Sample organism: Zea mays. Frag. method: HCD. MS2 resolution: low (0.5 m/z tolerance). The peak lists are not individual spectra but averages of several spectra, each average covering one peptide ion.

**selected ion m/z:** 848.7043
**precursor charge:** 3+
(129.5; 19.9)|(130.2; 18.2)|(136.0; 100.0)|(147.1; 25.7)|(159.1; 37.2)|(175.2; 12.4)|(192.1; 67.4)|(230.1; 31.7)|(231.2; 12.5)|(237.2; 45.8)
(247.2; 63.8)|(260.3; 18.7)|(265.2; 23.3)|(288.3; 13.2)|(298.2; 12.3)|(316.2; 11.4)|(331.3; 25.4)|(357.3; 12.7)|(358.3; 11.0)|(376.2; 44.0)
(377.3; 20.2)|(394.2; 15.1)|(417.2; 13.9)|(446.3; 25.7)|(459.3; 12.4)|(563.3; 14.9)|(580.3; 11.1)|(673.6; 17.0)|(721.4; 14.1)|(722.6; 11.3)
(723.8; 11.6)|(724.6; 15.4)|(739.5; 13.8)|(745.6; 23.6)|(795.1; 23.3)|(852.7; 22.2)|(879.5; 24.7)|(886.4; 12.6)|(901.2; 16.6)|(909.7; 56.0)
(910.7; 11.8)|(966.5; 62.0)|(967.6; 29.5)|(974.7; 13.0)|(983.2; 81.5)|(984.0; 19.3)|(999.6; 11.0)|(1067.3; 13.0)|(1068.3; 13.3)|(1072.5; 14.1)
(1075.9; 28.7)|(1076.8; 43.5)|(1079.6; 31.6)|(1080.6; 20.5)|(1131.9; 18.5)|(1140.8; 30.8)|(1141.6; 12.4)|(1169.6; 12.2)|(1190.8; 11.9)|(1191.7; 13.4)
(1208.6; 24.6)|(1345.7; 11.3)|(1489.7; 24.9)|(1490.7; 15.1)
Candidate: YTEWFNDVSGHEISGTC[+57.0215]DDALK, probability 0.99
Elemental formula: C110H158N28O40S | Theoretical neutral mass: 2543.0911 Da | Share of listed intensity explained: 65% | Cleavages seen: 17 of 21 | Residues the ladder does not order: Y1-T2, S9-G10, G15-T16, C17-D18
Matched peaks: y1-NH3+ (130.2), imm Y (136.0), y1+ (147.1), imm W (159.1), a2+ (237.2), b2-H2O+ (247.2), y2+ (260.3), b2+ (265.2), y3+ (331.3), b3-H2O+ (376.2), b3+ (394.2), y4+ (446.3), b4+ (580.3), y12++ (673.6), y6+ (721.4), y14++ (745.6), y15++ (795.1), y16++ (852.7), y8+ (879.5), y17++ (909.7), y9+ (966.5), y9+ isotope (967.6), y18++ (983.2), y19++ (1075.9), y10+ (1079.6), y10+ isotope (1080.6), y20++ (1140.8), b21-H2O++ or y21++ (1190.8), y11+ (1208.6), y12+ (1345.7), y14+ (1489.7), y14+ isotope (1490.7)